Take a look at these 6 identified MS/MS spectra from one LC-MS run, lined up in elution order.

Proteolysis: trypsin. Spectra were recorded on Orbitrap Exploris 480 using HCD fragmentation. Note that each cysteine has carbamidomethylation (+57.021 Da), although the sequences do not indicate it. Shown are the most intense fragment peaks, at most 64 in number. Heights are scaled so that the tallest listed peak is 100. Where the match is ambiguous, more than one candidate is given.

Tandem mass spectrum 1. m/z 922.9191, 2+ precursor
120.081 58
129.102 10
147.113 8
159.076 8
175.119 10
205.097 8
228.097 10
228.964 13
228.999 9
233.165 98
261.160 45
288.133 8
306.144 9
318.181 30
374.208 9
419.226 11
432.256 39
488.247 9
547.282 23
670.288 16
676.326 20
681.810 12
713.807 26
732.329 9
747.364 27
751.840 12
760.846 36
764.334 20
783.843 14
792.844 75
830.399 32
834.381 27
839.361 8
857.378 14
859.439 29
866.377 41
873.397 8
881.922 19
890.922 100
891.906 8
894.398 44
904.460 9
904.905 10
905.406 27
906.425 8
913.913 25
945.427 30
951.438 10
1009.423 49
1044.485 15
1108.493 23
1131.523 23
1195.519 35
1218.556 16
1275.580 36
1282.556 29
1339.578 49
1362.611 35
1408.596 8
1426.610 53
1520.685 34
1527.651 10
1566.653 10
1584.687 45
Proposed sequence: LFGTSGSSVDM(ox)AEDREK
Match probability: 99%
Modifications: oxidation on M11 | Stretches of unproven order: R15-E16
Ion assignments:
m/z 890.922: p-CH4SO(2+)
m/z 233.165: a2
m/z 792.844: y15(2+)
m/z 120.081: immonium F
m/z 1426.610: y13
m/z 1009.423: y8
m/z 1339.578: y12
m/z 1584.687: y15
m/z 261.160: b2
m/z 894.398: y7
m/z 866.377: y16(2+)
m/z 432.256: y3
m/z 760.846: y15-CH4SO(2+)
m/z 1275.580: y12-CH4SO
m/z 1195.519: y10
m/z 1362.611: y13-CH4SO
m/z 1520.685: y15-CH4SO
m/z 830.399: y7-CH4SO
m/z 945.427: y8-CH4SO
m/z 318.181: b3
m/z 1282.556: y11
m/z 747.364: y6
m/z 834.381: y16-CH4SO(2+)
m/z 713.807: y13(2+)
m/z 913.913: p-H2O(2+)
m/z 547.282: y4
m/z 1131.523: y10-CH4SO
m/z 1108.493: y9
m/z 676.326: y5
m/z 764.334: y14(2+)
m/z 1218.556: y11-CH4SO
m/z 670.288: y12(2+)
m/z 783.843: y15-H2O(2+)
m/z 857.378: y16-H2O(2+)
m/z 681.810: y13-CH4SO(2+)
m/z 419.226: b4
m/z 1527.651: y14
m/z 129.102: y1-H2O
m/z 951.438: b10
m/z 488.247: b5-H2O
m/z 732.329: y14-CH4SO(2+)
m/z 306.144: int FGT
m/z 288.133: int FGT-H2O
m/z 147.113: y1
m/z 205.097: int FG
m/z 159.076: int GT
m/z 1408.596: y13-H2O

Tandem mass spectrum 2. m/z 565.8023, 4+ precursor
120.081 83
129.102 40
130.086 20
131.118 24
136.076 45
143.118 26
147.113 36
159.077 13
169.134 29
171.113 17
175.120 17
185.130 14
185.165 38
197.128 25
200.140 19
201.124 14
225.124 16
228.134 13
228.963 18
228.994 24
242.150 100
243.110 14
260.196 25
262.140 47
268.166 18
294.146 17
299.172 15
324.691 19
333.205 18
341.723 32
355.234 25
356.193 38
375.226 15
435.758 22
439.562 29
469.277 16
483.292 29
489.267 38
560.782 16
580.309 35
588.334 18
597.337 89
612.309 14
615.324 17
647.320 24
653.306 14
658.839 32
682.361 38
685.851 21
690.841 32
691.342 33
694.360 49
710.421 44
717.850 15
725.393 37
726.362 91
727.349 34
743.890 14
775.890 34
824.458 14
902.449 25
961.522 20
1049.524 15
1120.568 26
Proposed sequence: IQIQNIVASANM(ox)HVHVNLDK
Match probability: 99%
Modifications: oxidation on M12 | Stretches of unproven order: I1-Q2, A10-M12
Ion assignments:
m/z 242.150: b2
m/z 726.362: y13(2+)
m/z 597.337: b5
m/z 694.360: y13-CH4SO(2+)
m/z 262.140: y2
m/z 710.421: b6
m/z 129.102: y1-H2O
m/z 489.267: y4
m/z 356.193: int IQN
m/z 725.393: y6
m/z 147.113: y1
m/z 580.309: b5-NH3
m/z 775.890: y14(2+)
m/z 691.342: y12(2+) iso1
m/z 658.839: y12-CH4SO(2+)
m/z 690.841: y12(2+)
m/z 483.292: b4
m/z 143.118: int VA-CO
m/z 355.234: b3
m/z 647.320: y11(2+)
m/z 130.086: y1-NH3
m/z 961.522: y8
m/z 200.140: int NI-CO
m/z 588.334: y5
m/z 171.113: int VA
m/z 615.324: y11-CH4SO(2+)
m/z 225.124: b2-NH3
m/z 469.277: int IQNI
m/z 375.226: y3
m/z 717.850: y13-NH3(2+)
m/z 824.458: y7
m/z 743.890: y14-CH4SO(2+)
m/z 243.110: int QN
m/z 228.134: int NI
m/z 159.077: int AS

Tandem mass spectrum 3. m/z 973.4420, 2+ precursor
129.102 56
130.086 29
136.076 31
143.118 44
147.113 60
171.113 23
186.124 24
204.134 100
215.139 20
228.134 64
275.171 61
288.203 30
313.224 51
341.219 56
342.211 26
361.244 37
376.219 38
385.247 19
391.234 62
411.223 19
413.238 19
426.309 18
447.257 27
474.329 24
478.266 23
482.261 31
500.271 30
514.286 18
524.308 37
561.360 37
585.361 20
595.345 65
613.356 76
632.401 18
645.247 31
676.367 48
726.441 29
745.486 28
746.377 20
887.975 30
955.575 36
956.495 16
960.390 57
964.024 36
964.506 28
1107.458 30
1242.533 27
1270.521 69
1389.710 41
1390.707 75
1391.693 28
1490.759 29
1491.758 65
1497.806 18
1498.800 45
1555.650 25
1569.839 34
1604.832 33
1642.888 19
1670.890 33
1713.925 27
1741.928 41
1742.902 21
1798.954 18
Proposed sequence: RDEEDSIDFYPTSPFK
Match probability: 90%
Modifications: none | Stretches of unproven order: R1-D5, S6-D8, P11-T12, P14-F15
Ion assignments:
m/z 1270.521: b10
m/z 391.234: y3
m/z 147.113: y1
m/z 960.390: b8
m/z 129.102: y1-H2O
m/z 676.367: y6
m/z 645.247: b5
m/z 136.076: immonium Y
m/z 1107.458: b9
m/z 130.086: y1-NH3
m/z 1242.533: a10
m/z 1555.650: b13
m/z 478.266: y4

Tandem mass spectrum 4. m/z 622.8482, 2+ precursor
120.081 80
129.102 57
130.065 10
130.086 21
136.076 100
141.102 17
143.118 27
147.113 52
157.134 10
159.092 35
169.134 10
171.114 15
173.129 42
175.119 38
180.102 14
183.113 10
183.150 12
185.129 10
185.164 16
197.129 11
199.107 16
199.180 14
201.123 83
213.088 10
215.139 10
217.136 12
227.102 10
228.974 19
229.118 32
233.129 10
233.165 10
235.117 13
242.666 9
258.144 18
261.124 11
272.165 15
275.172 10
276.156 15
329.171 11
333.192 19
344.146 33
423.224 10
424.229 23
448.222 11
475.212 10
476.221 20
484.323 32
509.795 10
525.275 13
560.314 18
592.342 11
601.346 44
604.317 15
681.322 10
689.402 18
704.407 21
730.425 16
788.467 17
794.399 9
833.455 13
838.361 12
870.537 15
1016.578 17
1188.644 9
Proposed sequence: DLDLVLKDWK
Match probability: 99%
Modifications: none | Stretches of unproven order: D1-L2, L6-K7
Ion assignments:
m/z 201.123: a2
m/z 129.102: y1-H2O
m/z 147.113: y1
m/z 159.092: immonium W
m/z 344.146: b3
m/z 229.118: b2
m/z 130.086: y1-NH3
m/z 333.192: y2
m/z 689.402: y5
m/z 1016.578: y8
m/z 788.467: y6
m/z 448.222: y3

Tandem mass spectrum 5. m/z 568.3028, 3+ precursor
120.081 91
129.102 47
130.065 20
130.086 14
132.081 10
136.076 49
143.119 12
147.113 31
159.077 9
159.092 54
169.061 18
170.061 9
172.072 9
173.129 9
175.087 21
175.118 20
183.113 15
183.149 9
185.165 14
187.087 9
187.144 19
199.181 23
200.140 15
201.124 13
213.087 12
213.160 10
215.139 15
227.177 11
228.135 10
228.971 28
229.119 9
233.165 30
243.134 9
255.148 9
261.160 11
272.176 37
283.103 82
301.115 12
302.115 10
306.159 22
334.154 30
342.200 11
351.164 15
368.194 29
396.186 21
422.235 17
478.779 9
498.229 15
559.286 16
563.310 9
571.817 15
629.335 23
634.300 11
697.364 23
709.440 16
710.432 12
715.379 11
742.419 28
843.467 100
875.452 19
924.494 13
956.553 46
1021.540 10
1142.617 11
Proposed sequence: EGNLFWITLNRPDK
Match probability: 99%
Modifications: none | Stretches of unproven order: E1-N3, L4-F5, N10-D13
Ion assignments:
m/z 843.467: y7
m/z 120.081: immonium F
m/z 283.103: b3-H2O
m/z 159.092: immonium W
m/z 129.102: y1-H2O
m/z 956.553: y8
m/z 147.113: y1
m/z 233.165: int LF-CO
m/z 334.154: int FW
m/z 742.419: y6
m/z 629.335: y5
m/z 306.159: int FW-CO
m/z 396.186: b4-H2O
m/z 187.144: int IT-CO
m/z 169.061: b2-H2O
m/z 422.235: y7(2+)
m/z 571.817: y9(2+)
m/z 215.139: int IT
m/z 200.140: int NL-CO
m/z 130.086: y1-NH3
m/z 301.115: b3
m/z 213.087: int PD
m/z 261.160: int LF
m/z 1142.617: y9
m/z 228.135: int NL
m/z 172.072: int GN
m/z 563.310: y9-NH3(2+)
m/z 159.077: a2
m/z 478.779: y8(2+)

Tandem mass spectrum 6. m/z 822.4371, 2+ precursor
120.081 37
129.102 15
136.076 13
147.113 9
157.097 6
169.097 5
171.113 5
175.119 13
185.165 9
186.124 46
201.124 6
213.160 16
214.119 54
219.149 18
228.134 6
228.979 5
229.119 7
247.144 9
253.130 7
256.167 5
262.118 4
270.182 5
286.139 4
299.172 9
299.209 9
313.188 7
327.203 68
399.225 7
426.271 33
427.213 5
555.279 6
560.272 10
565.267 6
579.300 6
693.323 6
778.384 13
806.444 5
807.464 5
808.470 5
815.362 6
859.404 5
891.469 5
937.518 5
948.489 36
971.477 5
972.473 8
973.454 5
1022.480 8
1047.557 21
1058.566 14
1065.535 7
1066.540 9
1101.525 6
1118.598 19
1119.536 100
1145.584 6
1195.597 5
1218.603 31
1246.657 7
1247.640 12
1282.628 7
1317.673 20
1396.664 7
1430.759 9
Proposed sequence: NVLVVPSLEQMESAK
Match probability: 99%
Modifications: none | Stretches of unproven order: N1-V2, S7-E9, M11-A14
Ion assignments:
m/z 1119.536: y10
m/z 327.203: b3
m/z 214.119: b2
m/z 186.124: a2
m/z 426.271: b4
m/z 1218.603: y11
m/z 1317.673: y12
m/z 213.160: int VL
m/z 129.102: y1-H2O
m/z 560.272: y10(2+)
m/z 185.165: int VL-CO
m/z 1430.759: y13
m/z 299.209: a3
m/z 147.113: y1
m/z 1022.480: y9
m/z 1101.525: y10-H2O
m/z 693.323: y6
m/z 565.267: y5
m/z 201.124: y2-NH3
m/z 555.279: int PSLEQ
Probably mixed in: VGVAAQAVGIAQGAFER, 2+, precursor 822.45. Ions: b2 157.097, y1 175.119, b3 256.167, y7 778.384, y8 891.469, y9 948.489, y10 1047.557, y11 1118.598, y12 1246.657